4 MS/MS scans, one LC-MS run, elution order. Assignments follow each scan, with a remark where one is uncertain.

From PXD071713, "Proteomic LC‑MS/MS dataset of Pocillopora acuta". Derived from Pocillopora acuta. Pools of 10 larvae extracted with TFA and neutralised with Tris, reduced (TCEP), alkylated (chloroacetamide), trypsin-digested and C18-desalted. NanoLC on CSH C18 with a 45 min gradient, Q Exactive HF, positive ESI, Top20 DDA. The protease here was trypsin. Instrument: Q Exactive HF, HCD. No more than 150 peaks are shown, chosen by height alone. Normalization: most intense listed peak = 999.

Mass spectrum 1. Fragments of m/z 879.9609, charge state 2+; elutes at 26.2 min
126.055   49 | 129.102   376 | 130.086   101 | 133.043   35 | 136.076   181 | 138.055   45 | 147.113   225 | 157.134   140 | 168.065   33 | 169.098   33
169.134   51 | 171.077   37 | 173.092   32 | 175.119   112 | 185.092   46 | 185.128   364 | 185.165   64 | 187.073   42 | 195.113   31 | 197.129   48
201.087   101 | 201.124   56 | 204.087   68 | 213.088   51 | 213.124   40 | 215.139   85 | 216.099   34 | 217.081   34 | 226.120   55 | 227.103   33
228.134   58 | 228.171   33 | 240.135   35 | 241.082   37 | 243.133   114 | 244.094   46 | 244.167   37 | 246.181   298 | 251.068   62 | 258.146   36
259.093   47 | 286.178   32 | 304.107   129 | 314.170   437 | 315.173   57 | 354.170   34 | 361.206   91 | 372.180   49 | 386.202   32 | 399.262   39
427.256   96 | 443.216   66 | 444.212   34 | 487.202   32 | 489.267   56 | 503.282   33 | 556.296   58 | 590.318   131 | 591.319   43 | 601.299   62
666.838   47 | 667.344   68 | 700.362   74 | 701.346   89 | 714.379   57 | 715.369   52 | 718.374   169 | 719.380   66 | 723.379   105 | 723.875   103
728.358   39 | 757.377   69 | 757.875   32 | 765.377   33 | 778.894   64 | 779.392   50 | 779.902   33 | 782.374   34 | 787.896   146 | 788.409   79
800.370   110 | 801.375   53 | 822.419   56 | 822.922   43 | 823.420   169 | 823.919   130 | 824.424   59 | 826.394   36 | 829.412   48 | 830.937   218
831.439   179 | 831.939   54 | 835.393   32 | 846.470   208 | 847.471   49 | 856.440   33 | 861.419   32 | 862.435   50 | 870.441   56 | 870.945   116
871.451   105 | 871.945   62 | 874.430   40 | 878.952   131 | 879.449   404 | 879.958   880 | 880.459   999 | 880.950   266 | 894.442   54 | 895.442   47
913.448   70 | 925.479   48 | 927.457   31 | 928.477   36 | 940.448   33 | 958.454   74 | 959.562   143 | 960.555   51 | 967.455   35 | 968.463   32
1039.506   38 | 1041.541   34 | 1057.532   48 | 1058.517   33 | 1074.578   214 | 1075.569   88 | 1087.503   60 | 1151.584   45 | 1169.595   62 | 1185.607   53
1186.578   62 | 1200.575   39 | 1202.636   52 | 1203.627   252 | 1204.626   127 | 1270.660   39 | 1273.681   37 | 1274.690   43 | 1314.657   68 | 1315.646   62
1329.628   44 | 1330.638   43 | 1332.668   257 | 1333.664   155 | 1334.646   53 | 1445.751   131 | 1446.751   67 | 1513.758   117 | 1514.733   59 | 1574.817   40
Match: LAELEEDLKQTQDVK
Estimated probability: 99%
Ion assignments: {"129.102": "y1-18", "130.086": "y1-17", "147.113": "y1", "157.134": "a2", "173.092": "internal AE-28", "185.128": "b2", "201.087": "internal AE", "215.139": "internal EL-28", "216.099": "internal QD-28", "228.171": "y2-18", "241.082": "internal EE-18", "243.133": "internal EL", "244.094": "internal QD", "246.181": "y2", "259.093": "internal EE", "286.178": "a3", "314.170": "b3", "315.173": "b3 13C", "361.206": "y3", "399.262": "a4", "427.256": "b4", "443.216": "internal AELE", "444.212": "internal TQDV", "487.202": "internal LEED", "489.267": "y4", "556.296": "b5", "590.318": "y5", "591.319": "y5 13C", "666.838": "y11^2", "667.344": "b6-18", "700.362": "y6-18", "701.346": "y6-17", "714.379": "y12-18^2", "718.374": "y6", "719.380": "y6 13C", "723.379": "y12^2", "723.875": "y12^2 13C", "757.377": "b13^2", "757.875": "b13^2 13C", "778.894": "y13-18^2", "779.392": "y13-18^2 13C", "787.896": "y13^2", "800.370": "b7", "801.375": "b7 13C", "823.420": "y14^2", "823.919": "y14^2 13C", "824.424": "y14^2 13C2", "846.470": "y7", "847.471": "y7 13C", "870.945": "precursor-18^2", "871.451": "precursor-18^2 13C", "871.945": "precursor-18^2 13C2", "879.958": "precursor^2", "880.459": "precursor^2 13C", "913.448": "b8", "959.562": "y8", "1041.541": "b9", "1074.578": "y9", "1151.584": "b10-18", "1169.595": "b10", "1185.607": "y10-18", "1186.578": "y10-17", "1203.627": "y10", "1204.626": "y10 13C", "1270.660": "b11", "1314.657": "y11-18", "1332.668": "y11", "1333.664": "y11 13C", "1445.751": "y12", "1446.751": "y12 13C", "1513.758": "b13", "1574.817": "y13"}

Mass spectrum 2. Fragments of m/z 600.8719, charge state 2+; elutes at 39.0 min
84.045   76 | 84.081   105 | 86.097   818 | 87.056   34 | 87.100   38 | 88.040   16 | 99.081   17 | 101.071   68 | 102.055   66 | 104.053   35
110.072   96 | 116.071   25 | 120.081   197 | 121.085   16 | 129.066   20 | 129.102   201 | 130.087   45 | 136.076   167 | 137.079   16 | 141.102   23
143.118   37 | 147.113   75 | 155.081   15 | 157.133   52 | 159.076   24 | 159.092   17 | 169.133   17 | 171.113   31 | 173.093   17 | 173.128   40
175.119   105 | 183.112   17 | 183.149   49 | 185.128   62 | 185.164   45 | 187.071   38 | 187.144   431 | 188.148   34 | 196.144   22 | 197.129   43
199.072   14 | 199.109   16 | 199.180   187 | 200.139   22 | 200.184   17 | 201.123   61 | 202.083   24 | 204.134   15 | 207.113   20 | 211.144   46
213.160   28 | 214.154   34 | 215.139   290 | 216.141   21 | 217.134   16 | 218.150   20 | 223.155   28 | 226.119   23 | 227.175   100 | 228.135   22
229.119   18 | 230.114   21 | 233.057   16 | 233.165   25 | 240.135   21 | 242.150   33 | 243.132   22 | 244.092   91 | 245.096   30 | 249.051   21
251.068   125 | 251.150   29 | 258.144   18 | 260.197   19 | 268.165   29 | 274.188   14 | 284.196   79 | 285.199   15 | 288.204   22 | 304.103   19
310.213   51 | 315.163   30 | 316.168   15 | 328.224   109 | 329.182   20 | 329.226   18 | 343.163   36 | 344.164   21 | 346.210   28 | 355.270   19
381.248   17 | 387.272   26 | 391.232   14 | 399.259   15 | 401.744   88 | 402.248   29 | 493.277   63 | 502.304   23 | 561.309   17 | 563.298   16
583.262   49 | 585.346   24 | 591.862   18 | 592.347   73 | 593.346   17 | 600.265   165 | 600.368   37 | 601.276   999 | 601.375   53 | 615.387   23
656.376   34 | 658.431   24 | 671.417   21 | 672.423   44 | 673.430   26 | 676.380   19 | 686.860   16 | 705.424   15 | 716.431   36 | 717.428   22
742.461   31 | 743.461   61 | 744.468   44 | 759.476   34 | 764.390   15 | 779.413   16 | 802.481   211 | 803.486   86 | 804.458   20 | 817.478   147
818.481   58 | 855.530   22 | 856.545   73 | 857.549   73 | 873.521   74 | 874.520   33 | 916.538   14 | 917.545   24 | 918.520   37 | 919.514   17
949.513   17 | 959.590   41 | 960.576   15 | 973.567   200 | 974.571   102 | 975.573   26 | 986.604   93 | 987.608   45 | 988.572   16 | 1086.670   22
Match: TILAPIVFQAK
Estimated probability: 99%
Ion assignments: {"84.045": "imm Q-17", "84.081": "imm K-17", "86.097": "imm L/I", "87.100": "imm L/I 13C", "101.071": "imm Q", "120.081": "imm F", "121.085": "imm F 13C", "129.102": "y1-18", "130.087": "y1-17", "147.113": "y1", "157.133": "internal LA-28", "183.149": "internal PI-28", "185.128": "internal LA", "185.164": "internal IV-28", "187.144": "a2", "188.148": "a2 13C", "197.129": "b2-18", "199.180": "internal IL-28", "200.139": "y2-18", "200.184": "internal IL-28 13C", "201.123": "y2-17", "211.144": "internal PI", "213.160": "internal IV", "215.139": "b2", "216.141": "b2 13C", "218.150": "y2", "227.175": "internal IL", "310.213": "b3-18", "328.224": "b3", "329.182": "y3-17", "329.226": "b3 13C", "346.210": "y3", "381.248": "b4-18", "399.259": "b4", "401.744": "y7^2", "402.248": "y7^2 13C", "493.277": "y4", "591.862": "precursor-18^2", "592.347": "y5", "593.346": "y5 13C", "656.376": "internal PIVFQA", "705.424": "y6", "802.481": "y7", "803.486": "y7 13C", "855.530": "b8", "873.521": "y8", "874.520": "y8 13C", "986.604": "y9", "987.608": "y9 13C"}
Likely co-fragmented peptide: DAGVIAGLNVLR, 2+, precursor 599.35. Ions: y1 175.119, b2 187.071, b3 244.092, y2 288.204, b4 343.163, y3 387.272, y6 671.417, y7 742.461

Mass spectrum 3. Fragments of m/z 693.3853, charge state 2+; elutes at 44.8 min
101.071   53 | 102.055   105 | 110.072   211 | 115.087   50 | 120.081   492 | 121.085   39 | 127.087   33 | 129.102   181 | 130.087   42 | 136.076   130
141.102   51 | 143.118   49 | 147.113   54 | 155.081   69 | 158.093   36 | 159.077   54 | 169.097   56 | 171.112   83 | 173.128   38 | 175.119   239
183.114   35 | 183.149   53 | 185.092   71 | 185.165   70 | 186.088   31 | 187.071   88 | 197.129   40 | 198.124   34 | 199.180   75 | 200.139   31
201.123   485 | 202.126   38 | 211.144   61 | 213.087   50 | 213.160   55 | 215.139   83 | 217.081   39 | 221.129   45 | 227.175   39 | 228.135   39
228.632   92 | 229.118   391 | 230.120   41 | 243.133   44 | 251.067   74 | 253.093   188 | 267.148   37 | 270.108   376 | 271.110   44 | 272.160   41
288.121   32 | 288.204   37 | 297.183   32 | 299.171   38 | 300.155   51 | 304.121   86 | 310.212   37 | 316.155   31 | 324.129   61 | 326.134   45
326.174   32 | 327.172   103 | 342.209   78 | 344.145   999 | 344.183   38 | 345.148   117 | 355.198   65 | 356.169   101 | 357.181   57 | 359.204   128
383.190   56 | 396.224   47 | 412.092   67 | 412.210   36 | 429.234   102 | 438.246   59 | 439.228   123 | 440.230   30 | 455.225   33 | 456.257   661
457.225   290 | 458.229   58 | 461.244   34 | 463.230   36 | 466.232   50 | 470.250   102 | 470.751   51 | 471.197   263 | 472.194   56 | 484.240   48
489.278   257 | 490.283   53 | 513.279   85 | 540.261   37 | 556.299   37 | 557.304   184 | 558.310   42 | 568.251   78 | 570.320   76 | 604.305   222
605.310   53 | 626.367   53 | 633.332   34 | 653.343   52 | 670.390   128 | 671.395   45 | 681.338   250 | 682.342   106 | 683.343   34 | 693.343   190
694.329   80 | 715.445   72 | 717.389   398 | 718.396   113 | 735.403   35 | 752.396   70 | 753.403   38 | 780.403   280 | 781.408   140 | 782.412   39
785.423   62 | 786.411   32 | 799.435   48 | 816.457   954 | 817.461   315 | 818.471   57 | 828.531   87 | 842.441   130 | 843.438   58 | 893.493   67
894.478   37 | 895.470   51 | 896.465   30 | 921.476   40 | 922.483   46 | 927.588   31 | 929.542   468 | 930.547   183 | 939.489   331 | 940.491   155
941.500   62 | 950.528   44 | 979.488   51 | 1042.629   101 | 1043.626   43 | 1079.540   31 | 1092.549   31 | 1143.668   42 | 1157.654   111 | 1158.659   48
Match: DLDLIVLDNSLR
Estimated probability: 70%
Could also be: DLDLIVLDNSIR 30%
These differ only by I and L, which have the same mass.
Ion assignments, taking the likeliest candidate: {"158.093": "y1-17", "175.119": "y1", "201.123": "a2", "202.126": "a2 13C", "229.118": "b2", "230.120": "b2 13C", "288.204": "y2", "326.134": "b3-18", "344.145": "b3", "345.148": "b3 13C", "429.234": "a4", "457.225": "b4", "458.229": "b4 13C", "489.278": "y4", "490.283": "y4 13C", "570.320": "b5", "604.305": "y5", "605.310": "y5 13C", "717.389": "y6", "718.396": "y6 13C", "799.435": "y7-17", "816.457": "y7", "817.461": "y7 13C", "818.471": "y7 13C2", "929.542": "y8", "930.547": "y8 13C", "1042.629": "y9", "1043.626": "y9 13C", "1157.654": "y10", "1158.659": "y10 13C"}

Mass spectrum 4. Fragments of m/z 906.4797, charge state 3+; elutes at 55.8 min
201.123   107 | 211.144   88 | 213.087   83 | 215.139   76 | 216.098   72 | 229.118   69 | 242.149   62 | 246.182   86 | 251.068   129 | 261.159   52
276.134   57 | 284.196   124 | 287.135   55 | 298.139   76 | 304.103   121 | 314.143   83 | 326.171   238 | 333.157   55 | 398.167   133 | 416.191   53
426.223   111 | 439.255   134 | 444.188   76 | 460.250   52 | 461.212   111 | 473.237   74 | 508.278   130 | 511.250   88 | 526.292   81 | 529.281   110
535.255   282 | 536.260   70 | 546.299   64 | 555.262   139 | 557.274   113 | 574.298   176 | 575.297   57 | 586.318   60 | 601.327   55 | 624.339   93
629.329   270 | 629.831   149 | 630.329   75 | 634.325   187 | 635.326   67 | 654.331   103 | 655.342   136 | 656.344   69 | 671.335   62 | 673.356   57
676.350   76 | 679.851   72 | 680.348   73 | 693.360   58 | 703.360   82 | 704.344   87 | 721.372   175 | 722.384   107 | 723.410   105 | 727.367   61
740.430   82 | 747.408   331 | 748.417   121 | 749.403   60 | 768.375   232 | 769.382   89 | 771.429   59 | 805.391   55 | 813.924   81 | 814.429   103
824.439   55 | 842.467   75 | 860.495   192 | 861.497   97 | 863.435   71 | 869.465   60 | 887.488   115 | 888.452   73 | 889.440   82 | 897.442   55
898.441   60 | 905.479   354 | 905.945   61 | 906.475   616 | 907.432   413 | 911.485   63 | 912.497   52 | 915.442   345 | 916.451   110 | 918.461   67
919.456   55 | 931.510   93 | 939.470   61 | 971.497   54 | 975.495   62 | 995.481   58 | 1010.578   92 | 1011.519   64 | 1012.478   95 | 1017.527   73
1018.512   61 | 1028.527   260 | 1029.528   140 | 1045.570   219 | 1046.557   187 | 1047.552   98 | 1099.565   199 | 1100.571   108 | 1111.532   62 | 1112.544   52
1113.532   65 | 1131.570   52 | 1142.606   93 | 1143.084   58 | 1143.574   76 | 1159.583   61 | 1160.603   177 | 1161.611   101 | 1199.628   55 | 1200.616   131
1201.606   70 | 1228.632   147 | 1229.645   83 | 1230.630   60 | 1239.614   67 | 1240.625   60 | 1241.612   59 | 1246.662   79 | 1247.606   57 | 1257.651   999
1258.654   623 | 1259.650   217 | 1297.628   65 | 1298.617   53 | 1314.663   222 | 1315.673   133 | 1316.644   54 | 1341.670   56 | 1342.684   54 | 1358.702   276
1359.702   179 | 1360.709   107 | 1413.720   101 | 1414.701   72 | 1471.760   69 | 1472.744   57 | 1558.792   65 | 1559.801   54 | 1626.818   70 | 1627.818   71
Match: GAGQFIFPIDLSITPDGQILVC(+57.02)EVK
Estimated probability: 99%
Ion assignments: {"201.123": "internal LS", "211.144": "internal PI", "213.087": "internal PD", "215.139": "internal IT", "229.118": "internal ID", "242.149": "internal QI", "246.182": "y2", "261.159": "internal FI", "276.134": "internal QF", "314.143": "b4", "326.171": "internal PID", "333.157": "internal GQF", "398.167": "internal PDGQ", "439.255": "internal PIDL", "444.188": "b5-17", "461.212": "b5", "473.237": "internal FPID", "511.250": "internal PDGQI", "535.255": "y4", "536.260": "y4 13C", "557.274": "b6-17", "574.298": "b6", "575.297": "b6 13C", "624.339": "internal PDGQIL", "629.329": "y11^2", "629.831": "y11^2 13C", "630.329": "y11^2 13C2", "634.325": "y5", "635.326": "y5 13C", "671.335": "y12-17^2", "679.851": "y12^2", "680.348": "y12^2 13C", "703.360": "b7-18", "704.344": "b7-17", "721.372": "b7", "747.408": "y6", "748.417": "y6 13C", "842.467": "y7-18", "860.495": "y7", "861.497": "y7 13C", "906.475": "precursor^3", "931.510": "b9", "1028.527": "b10-18", "1029.528": "b10-18 13C", "1045.570": "y9", "1142.606": "b11-17", "1160.603": "y10", "1161.611": "y10 13C", "1228.632": "b12-18", "1229.645": "b12-18 13C", "1246.662": "b12", "1257.651": "y11", "1258.654": "y11 13C", "1259.650": "y11 13C2", "1341.670": "y12-17", "1342.684": "y12-17 13C", "1358.702": "y12", "1359.702": "y12 13C", "1360.709": "y12 13C2", "1471.760": "y13", "1558.792": "y14", "1559.801": "y14 13C"}